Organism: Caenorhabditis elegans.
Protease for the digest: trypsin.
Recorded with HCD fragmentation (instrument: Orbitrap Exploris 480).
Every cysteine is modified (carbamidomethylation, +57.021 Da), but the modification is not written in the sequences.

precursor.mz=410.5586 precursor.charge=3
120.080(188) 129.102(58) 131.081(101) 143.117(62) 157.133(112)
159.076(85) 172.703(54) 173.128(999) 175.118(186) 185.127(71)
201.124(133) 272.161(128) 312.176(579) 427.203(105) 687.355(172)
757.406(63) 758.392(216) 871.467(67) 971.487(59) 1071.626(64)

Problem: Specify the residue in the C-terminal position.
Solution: Arginine, i.e. R.

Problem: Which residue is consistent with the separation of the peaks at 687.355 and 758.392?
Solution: Observed 71.037, residue mass 71.037, matched to alanine (A).

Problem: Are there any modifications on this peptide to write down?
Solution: Yes, this peptide has deamidation on N9.

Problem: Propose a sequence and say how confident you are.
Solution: SISAIAFIN[+0.9840]HR (confidence 0.99)

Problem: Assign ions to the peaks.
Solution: 175.118 (y1 +R); 312.176 (y2 +H); 427.203 (y3 +N[+0.9840]); 687.355 (y5 +FI); 758.392 (y6 +A); 871.467 (y7 +I); 201.124 (b2 +SI); 173.128 (a2); 131.081 (internal SA-CO); 157.133 (internal AI-CO); 159.076 (internal SA); 185.127 (internal AI); 272.161 (internal ISA); 120.080 (imm. F)

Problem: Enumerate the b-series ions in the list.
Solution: b2.

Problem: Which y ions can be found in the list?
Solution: y1, y2, y3, y5, y6 and y7.

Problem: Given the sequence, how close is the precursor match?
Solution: Error -2.0 ppm vs. calculated m/z 410.5594.